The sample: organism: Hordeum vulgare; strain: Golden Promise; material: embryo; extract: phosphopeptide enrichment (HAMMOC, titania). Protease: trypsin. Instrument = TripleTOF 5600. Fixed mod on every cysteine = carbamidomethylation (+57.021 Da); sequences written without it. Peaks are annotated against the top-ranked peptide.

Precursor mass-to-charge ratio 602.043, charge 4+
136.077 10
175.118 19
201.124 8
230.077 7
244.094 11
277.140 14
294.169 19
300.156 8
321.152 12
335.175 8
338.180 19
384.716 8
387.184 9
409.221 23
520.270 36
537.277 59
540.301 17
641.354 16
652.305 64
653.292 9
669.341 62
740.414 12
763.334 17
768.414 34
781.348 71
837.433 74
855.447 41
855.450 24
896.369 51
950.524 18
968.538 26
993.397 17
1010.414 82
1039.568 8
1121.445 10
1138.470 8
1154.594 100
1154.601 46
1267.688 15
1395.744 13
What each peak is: y1 at 175.118, y2 at 338.180, y3 at 409.221, y4 at 537.277, y5 at 652.305, y6 at 781.348, y7 at 896.369, y8 at 1010.414, y9 at 1138.470, b2 at 294.169, b4 at 540.301, b5 at 669.341, b5^2 at 335.175, b6 at 768.414, b6^2 at 384.716, b7 at 855.447, b8 at 968.538, b9 at 1039.568, b10 at 1154.594, b11 at 1267.688, b12 at 1395.744, y2-NH3 at 321.152, y6-H2O at 763.334, y8-NH3 at 993.397, y9-NH3 at 1121.445, b2-NH3 at 277.140, b7-H2O at 837.433, b8-H2O at 950.524, a5 at 641.354, int(SL) at 201.124, int(ND) at 230.077, int(DQ) at 244.094, int(LAD) at 300.156, int(SLAD) at 387.184, imm(Y) at 136.077
Peptide call: HRVFEVSLADLQNDEDQAYR (very high)
Modifications: none; Theoretical neutral mass: 2404.1408 Da; Matched intensity: 89%; Backbone bonds with an ion: 17 of 19; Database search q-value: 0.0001